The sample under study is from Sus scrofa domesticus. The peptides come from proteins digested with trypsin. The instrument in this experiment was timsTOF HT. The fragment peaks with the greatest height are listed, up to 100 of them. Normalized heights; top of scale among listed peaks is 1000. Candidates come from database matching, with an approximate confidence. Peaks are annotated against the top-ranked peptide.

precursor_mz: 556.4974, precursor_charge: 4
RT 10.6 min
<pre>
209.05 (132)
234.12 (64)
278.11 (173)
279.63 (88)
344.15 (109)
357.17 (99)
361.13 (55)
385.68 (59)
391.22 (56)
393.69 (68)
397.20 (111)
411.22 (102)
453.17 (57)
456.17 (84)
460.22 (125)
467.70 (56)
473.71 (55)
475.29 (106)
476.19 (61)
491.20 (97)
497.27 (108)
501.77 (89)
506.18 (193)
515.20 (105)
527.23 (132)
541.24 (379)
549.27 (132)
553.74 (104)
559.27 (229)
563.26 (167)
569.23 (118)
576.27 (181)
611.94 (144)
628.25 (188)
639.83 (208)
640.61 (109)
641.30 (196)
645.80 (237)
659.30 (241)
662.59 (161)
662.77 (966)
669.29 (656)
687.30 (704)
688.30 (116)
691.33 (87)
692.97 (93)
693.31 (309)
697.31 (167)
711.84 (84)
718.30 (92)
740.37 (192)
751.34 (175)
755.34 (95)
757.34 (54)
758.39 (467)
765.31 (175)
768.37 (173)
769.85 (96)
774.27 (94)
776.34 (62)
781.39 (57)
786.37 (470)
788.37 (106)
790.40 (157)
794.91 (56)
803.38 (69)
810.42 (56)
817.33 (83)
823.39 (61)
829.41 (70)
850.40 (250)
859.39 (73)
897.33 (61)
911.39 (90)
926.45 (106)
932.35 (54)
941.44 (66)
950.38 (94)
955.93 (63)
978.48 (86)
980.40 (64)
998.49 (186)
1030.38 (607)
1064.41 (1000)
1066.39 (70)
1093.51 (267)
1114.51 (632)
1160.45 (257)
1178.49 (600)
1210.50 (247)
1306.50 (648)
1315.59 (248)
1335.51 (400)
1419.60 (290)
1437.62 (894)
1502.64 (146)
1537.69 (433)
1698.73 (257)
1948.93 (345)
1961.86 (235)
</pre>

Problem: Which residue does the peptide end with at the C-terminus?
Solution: E = glutamate.

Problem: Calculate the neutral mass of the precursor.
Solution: The calculation (m/z − 1.00728) × 4 returns 2221.960 Da.

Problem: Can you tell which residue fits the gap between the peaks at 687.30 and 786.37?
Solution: With a residue mass of 99.07, valine (V) matches the gap of 99.07.

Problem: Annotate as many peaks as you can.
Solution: y4 (491.20) | y5 (628.25) | y6 (765.31) | y8 (980.40) | y9^2 (541.24) | y10 (1210.50) | y11^2 (662.77) | y12 (1437.62) | b6 (687.30) | b6^2 (344.15) | b7 (786.37) | b7^2 (393.69) | y9-NH3 (1064.41) | y12-H2O (1419.60) | b6-H2O (669.29) | b7-H2O (768.37) | b10-NH3^2 (563.26)

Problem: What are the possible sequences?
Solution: ETRDGQVINETSQHHDDLE (prob. 99%)

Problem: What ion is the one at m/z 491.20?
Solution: At m/z 491.20 the ion is y4, which denotes the last 4 residues (DDLE), charge 1+.

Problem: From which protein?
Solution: Vimentin (VIM, P02543), residues 448 to 466.